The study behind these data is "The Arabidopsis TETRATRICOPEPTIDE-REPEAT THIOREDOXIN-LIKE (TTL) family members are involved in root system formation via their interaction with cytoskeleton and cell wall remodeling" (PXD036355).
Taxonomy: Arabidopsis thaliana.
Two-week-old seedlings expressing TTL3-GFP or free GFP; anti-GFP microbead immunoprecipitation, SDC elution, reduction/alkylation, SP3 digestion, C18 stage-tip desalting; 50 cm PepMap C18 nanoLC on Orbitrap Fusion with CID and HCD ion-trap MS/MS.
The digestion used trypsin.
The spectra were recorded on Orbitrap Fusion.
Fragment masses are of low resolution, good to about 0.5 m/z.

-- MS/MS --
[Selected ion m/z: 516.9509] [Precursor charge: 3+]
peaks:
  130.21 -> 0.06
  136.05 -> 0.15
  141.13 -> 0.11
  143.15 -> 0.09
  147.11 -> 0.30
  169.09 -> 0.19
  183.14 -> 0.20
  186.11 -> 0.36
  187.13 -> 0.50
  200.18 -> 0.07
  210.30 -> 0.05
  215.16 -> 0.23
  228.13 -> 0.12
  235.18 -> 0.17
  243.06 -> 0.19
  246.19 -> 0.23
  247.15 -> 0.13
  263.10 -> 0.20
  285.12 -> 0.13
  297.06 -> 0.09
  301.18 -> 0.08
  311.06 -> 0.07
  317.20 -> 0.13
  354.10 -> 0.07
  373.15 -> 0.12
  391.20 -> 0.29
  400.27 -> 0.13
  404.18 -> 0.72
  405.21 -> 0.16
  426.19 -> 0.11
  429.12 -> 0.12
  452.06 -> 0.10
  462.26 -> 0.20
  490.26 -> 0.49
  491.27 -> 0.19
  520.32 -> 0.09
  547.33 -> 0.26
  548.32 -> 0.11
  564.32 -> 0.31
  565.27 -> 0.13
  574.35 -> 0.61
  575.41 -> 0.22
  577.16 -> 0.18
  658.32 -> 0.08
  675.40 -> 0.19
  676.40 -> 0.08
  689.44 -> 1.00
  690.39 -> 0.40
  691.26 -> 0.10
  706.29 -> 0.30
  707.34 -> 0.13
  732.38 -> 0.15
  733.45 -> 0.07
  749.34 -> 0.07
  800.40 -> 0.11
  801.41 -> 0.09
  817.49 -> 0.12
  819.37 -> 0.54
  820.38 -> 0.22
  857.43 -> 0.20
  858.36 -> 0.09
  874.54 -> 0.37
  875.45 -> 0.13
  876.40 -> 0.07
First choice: KVYVGQGQDGISAVK - 99%
PTMs: none
Elemental formula: C68H113N19O22
Calculated monoisotopic mass: 1547.8308 Da
Intensity explained: 59%
Cleavages seen: 12 of 14
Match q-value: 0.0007
Neutral mass: 1547.831 Da
Ion assignments:
130.21	y1-NH3
136.05	immonium Y
147.11	y1
200.18	a2
210.30	b2-H2O
228.13	b2
246.19	y2
317.20	y3
391.20	b3
404.18	y4
405.21	y4 isotope
462.26	a4
490.26	b4
491.27	b4 isotope
547.33	b5
548.32	b5 isotope
564.32	b11-H2O^2+
574.35	y6
575.41	y6 isotope
658.32	b6-NH3
675.40	b6
676.40	b6 isotope
689.44	y7
690.39	y7 isotope
732.38	b7
733.45	b7 isotope
800.40	y8-NH3
817.49	y8
857.43	y9-NH3
858.36	y9-NH3 isotope
874.54	y9
875.45	y9 isotope